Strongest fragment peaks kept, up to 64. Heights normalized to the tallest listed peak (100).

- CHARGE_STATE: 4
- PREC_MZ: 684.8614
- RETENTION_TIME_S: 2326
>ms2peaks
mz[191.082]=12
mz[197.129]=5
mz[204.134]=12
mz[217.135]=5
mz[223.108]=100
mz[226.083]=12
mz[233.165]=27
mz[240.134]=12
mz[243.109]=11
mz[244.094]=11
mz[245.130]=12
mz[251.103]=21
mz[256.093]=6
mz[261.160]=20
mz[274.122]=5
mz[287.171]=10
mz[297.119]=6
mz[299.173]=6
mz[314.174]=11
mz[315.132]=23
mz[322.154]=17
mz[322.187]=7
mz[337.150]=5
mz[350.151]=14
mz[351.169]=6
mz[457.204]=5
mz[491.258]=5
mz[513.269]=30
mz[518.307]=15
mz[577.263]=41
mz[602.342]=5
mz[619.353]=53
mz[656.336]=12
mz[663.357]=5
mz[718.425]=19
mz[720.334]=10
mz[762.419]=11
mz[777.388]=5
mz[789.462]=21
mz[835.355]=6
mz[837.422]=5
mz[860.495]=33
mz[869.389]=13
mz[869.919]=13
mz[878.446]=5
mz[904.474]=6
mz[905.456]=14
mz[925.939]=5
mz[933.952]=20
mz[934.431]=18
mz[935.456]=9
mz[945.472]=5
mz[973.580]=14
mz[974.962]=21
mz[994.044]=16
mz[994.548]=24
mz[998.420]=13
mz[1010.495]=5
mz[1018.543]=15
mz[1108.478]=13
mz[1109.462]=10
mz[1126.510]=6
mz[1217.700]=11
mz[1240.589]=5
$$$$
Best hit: SYENQKPPFDAKNPFLAAVTTNRK - probable, 90%
Calculated mass: 2735.4031 Da
Error: +4.9 ppm
Intensity explained: 36%
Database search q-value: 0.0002
From protein: NADPH--cytochrome P450 reductase (Por, P37040)
Organism: Mus musculus
Marked peaks: 223.108 [a2]; 619.353 [y5]; 860.495 [y8]; 994.548 [y18++ iso1]; 789.462 [y7]; 251.103 [b2]; 718.425 [y6]; 994.044 [y18++]; 518.307 [y4]; 973.580 [y9]; 1217.700 [y11]

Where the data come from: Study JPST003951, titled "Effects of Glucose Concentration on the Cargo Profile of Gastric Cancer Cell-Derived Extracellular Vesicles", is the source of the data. Sample organism: Mus musculus. EVs isolated from conditioned media of GAN-KP cells; proteins analysed by LC-MS/MS on a Q Exactive and searched against SwissProt Mus musculus. Experimental condition: strain: GAN-KP gastric cancer cells; material: extracellular vesicles from conditioned medium. Proteins were subjected to digestion with trypsin. MS/MS acquired on Q Exactive.